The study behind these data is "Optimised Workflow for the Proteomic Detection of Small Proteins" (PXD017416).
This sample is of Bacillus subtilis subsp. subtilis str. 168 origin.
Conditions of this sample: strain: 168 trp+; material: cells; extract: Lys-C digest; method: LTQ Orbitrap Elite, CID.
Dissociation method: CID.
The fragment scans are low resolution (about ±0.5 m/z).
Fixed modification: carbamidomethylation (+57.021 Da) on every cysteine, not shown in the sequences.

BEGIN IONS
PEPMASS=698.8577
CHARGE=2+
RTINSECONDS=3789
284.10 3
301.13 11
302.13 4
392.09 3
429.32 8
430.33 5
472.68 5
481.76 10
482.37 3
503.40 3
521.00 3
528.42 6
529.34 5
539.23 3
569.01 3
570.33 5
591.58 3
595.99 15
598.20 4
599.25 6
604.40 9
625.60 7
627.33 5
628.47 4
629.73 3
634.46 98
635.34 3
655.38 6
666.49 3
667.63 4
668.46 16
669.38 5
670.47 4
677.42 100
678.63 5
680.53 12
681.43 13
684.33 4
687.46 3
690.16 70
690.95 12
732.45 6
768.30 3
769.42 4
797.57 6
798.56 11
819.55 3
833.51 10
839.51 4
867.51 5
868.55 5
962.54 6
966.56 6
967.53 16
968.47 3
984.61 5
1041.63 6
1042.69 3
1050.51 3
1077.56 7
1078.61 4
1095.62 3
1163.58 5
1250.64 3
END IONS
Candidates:
1. (carb)-YLDETQTRISK [85%]
PTMs: carbamylation on the N-terminus; Chemical formula: C59H97N17O22; Calculated monoisotopic mass: 1395.6994 Da; Bonds covered: 10 of 10; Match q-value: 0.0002; Organism: Bacillus subtilis; Precursor neutral mass: 1395.701 Da; Order taken from the database: none
Peak annotations: 481.76 -> y8²⁺; 503.40 -> y4; 595.99 -> y10²⁺; 604.40 -> y5; 690.16 -> precursor-H2O²⁺; 732.45 -> y6; 833.51 -> y7; 962.54 -> y8; 1050.51 -> b8; 1077.56 -> y9; 1078.61 -> y9 iso1; 1163.58 -> b9; 1250.64 -> b10